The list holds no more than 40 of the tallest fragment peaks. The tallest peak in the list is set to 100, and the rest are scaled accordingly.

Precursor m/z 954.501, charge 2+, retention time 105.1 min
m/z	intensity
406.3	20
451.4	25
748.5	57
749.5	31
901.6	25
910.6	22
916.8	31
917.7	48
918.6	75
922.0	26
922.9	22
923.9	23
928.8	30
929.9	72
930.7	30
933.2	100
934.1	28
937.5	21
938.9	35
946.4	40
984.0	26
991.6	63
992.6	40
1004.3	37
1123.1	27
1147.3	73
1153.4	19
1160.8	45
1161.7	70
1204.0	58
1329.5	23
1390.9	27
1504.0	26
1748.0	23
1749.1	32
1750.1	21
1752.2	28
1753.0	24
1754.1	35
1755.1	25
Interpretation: (+304.21)-TINDQDFFLYTAR (confidence 90%)
Theoretical neutral mass: 1906.9750 Da | Matched intensity: 21% | Source protein: Mitogen-activated protein kinase kinase kinase 4 (MAP3K4, Q9Y6R4) | Protein's organism: Homo sapiens | Order taken from the database: I2-D4, Q5-D6, F7-R13
Marked peaks:
b1	406.3
b4	748.5
b4 13C	749.5
y7	917.7
b6	991.6
b6 13C	992.6
y9	1160.8

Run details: Sample source (organism): Homo sapiens. Sample conditions: strain: Ramos; material: cells. The proteins had been digested by trypsin. For these spectra the fragmentation method was CID. The fragment scans are low resolution (about ±0.5 m/z).